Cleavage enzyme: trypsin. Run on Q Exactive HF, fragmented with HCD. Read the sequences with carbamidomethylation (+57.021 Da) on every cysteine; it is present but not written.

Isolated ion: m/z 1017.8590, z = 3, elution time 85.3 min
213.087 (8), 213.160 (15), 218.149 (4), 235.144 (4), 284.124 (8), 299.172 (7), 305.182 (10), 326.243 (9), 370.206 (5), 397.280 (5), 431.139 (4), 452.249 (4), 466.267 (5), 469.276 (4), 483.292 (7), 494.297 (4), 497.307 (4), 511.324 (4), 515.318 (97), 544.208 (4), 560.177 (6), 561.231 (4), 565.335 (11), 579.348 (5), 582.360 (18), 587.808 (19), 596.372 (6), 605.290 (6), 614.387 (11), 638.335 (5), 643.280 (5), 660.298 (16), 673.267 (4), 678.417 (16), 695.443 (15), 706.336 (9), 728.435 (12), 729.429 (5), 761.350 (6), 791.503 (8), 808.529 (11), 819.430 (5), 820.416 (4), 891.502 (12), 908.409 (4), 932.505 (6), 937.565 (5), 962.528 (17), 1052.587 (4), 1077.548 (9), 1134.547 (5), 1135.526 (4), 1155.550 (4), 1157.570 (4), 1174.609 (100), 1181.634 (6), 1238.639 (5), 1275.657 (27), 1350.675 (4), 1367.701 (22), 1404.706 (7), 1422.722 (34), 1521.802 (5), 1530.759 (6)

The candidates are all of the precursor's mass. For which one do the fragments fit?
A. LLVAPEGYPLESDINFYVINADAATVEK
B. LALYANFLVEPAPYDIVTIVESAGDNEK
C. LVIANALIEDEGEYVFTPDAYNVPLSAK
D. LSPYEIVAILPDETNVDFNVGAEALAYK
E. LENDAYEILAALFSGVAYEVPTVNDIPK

C; LVIANALIEDEGEYVFTPDAYNVPLSAK. Ion types: b and y; matched: 2 for A, 0 for B, 25 for C, 2 for D and 1 for E.

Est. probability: 0.99
What each peak is: internal PD 213.087 | b2 213.160 | y2 218.149 | internal PDA 284.124 | internal IAN 299.172 | y3 305.182 | b3 326.243 | internal IANA 370.206 | b4 397.280 | internal EDEG 431.139 | b5-NH3 494.297 | y5-H2O 497.307 | b5 511.324 | y5 515.318 | internal PDAYN 561.231 | b6-NH3 565.335 | b6 582.360 | y11^2+ 587.808 | y6-H2O 596.372 | y6 614.387 | y12^2+ 638.335 | internal PDAYNV 660.298 | b7-NH3 678.417 | b7 695.443 | y7 728.435 | b8-NH3 791.503 | b8 808.529 | b9 937.565 | y9 962.528 | b10 1052.587 | y10 1077.548 | y11-NH3 1157.570 | y11 1174.609 | b11 1181.634 | y12 1275.657 | b13-NH3 1350.675 | b13 1367.701 | y13-H2O 1404.706 | y13 1422.722 | y14 1521.802 | b14 1530.759